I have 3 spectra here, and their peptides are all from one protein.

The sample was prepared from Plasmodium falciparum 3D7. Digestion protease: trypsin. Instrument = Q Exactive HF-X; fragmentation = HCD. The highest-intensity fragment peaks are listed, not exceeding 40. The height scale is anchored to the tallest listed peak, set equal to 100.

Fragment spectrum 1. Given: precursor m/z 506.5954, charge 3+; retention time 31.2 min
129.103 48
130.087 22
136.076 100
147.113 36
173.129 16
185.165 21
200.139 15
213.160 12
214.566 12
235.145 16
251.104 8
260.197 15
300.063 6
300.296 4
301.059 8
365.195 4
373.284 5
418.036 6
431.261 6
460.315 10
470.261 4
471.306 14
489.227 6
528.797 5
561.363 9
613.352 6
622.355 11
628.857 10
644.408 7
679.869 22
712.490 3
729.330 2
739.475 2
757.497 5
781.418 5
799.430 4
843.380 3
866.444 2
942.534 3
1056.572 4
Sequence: NIHSYNNNTSLLK [99%]
What each peak is: 129.103 (y1-H2O), 130.087 (y1-NH3), 136.076 (Imm-Y), 147.113 (y1), 200.139 (a2), 251.104 (int(SY)), 260.197 (y2), 365.195 (b3), 373.284 (y3), 460.315 (y4), 561.363 (y5), 729.330 (b6), 843.380 (b7)

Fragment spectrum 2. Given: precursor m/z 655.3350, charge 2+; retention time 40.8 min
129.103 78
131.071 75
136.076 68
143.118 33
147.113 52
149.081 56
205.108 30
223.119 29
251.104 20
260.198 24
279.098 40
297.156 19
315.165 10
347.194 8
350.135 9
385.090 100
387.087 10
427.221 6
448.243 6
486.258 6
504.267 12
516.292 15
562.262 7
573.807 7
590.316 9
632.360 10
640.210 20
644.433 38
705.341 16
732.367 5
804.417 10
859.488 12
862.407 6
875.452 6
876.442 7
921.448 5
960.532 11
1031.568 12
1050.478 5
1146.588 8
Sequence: YDATNLKDELK [99%]
What each peak is: 129.103 (y1-H2O), 136.076 (Imm-Y), 147.113 (y1), 251.104 (a2), 260.198 (y2), 279.098 (b2), 350.135 (b3), 486.258 (y4-H2O), 504.267 (y4), 516.292 (y9²⁺), 573.807 (y10²⁺), 632.360 (y5), 859.488 (y7), 960.532 (y8), 1031.568 (y9), 1050.478 (b9), 1146.588 (y10)

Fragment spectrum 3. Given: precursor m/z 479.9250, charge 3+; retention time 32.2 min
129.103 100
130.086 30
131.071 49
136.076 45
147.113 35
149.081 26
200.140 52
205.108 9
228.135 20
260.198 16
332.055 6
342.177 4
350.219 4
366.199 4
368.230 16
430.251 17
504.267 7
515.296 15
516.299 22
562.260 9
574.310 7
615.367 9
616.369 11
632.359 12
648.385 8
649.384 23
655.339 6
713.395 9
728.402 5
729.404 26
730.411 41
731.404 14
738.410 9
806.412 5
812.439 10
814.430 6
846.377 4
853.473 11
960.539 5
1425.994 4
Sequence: KYDATNLKDELK [99%]
What each peak is: 129.103 (y1-H2O), 130.086 (y1-NH3), 136.076 (Imm-Y), 147.113 (y1), 260.198 (y2), 430.251 (y7²⁺), 504.267 (y4), 516.299 (y9²⁺), 562.260 (b5-NH3), 632.359 (y5), 655.339 (y11²⁺), 806.412 (b7), 960.539 (y8)

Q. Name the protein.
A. DNA mismatch repair protein MSH2, putative (PF3D7_1427500, Q8ILI9).

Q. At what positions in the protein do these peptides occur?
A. KYDATNLKDELK (98-109), YDATNLKDELK (99-109), NIHSYNNNTSLLK (182-194).

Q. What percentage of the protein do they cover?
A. Covered residues: 25/811 (3%).